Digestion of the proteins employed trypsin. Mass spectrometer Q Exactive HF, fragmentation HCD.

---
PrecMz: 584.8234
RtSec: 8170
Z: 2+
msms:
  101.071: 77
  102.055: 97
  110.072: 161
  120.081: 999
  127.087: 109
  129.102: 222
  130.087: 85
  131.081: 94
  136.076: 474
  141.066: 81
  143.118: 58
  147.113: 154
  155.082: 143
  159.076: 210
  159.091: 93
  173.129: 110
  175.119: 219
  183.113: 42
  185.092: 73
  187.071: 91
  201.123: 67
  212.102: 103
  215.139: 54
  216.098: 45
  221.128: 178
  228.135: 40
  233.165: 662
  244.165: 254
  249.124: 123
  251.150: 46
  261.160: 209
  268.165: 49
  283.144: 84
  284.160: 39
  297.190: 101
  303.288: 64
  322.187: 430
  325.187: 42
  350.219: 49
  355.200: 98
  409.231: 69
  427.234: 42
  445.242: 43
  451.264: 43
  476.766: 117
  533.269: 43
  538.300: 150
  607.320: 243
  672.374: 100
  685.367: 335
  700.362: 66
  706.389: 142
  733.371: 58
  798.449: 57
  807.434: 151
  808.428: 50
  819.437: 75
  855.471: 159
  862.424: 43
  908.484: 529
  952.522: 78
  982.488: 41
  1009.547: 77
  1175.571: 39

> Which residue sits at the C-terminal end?
Arginine [R].

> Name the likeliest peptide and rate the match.
- FITTVGIDFR: 0.99

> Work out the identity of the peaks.
120.08 Imm-F | 233.17 a2 | 908.48 y8 | 322.19 y2 | 607.32 y5 | 175.12 y1 | 261.16 b2 | 807.43 y7 | 706.39 y6 | 173.13 internal-TV-CO | 201.12 internal-TV | 215.14 internal-IT | 445.24 b4-H2O | 533.27 y4-NH3 | 183.11 internal-TV-H2O